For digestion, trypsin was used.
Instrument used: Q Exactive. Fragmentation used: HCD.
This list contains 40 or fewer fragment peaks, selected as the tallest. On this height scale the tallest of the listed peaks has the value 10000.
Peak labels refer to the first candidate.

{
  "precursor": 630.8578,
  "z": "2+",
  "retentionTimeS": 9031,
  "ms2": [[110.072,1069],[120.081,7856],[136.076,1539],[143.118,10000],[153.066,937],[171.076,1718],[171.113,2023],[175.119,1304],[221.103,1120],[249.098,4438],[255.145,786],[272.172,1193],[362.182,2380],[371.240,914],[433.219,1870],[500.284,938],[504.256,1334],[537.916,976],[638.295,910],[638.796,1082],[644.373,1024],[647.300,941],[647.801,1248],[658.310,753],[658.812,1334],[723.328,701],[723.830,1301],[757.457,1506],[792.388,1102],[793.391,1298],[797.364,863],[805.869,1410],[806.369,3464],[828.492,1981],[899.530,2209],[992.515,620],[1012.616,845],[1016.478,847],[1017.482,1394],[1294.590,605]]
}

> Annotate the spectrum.
175.119	y1
644.373	y5
757.457	y6
828.492	y7
899.530	y8
1012.616	y9
249.098	b2
362.182	b3
433.219	b4
504.256	b5
221.103	a2
110.072	imm(H)

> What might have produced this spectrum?
[-17.0265]-QHLAALQIVER
Confidence: high